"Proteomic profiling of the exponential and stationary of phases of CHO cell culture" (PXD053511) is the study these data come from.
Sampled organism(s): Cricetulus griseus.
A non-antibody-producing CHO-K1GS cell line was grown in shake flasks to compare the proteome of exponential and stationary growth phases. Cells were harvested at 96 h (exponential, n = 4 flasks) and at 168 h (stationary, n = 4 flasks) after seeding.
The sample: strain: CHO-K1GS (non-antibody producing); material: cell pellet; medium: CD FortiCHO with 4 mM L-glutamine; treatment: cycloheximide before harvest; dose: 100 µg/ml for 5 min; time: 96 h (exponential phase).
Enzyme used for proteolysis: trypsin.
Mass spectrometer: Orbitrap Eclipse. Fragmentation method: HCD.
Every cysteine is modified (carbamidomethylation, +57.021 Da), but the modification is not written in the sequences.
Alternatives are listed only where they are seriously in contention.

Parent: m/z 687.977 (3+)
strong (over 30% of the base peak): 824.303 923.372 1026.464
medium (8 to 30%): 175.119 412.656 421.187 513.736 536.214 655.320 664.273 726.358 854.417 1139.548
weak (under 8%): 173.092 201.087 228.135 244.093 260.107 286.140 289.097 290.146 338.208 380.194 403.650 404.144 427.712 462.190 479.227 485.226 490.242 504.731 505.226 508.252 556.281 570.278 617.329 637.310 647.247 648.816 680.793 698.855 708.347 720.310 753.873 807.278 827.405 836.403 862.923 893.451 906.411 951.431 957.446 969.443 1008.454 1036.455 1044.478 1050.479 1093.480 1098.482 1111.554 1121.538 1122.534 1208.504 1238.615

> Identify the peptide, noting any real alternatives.
ELHQFAQDGLVCQDMDR 99%

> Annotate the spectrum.
y_1 at 175.119, y_2 at 290.146, y_3 at 421.187, y_4 at 536.214, y_5 at 664.273, y_6 at 824.303, y_6 2+ at 412.656, y_7 at 923.372, y_7 2+ at 462.190, y_8 at 1036.455, y_9 at 1093.480, y_10 at 1208.504, b_3 at 380.194, b_4 at 508.252, b_5 at 655.320, b_6 at 726.358, b_7 at 854.417, b_7 2+ at 427.712, b_8 at 969.443, b_8 2+ at 485.226, b_9 at 1026.464, b_9 2+ at 513.736, b_10 at 1139.548, b_10 2+ at 570.278, b_11 at 1238.615, y_5-NH3 at 647.247, y_6-NH3 at 807.278, y_6-H2O 2+ at 403.650, y_6-NH3 2+ at 404.144, b_4-H2O at 490.242, b_5-H2O at 637.310, b_6-H2O at 708.347, b_7-H2O at 836.403, b_8-H2O at 951.431, b_9-H2O at 1008.454, b_9-H2O 2+ at 504.731, b_9-NH3 2+ at 505.226, b_10-H2O at 1121.538, a_10 at 1111.554, int QD at 244.093, int VC at 260.107, int DGL at 286.140, int CQ at 289.097, b_10-H2O iso1 at 1122.534

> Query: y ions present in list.
y1, y2, y3, y4, y5, y6, y7, y8, y9 and y10.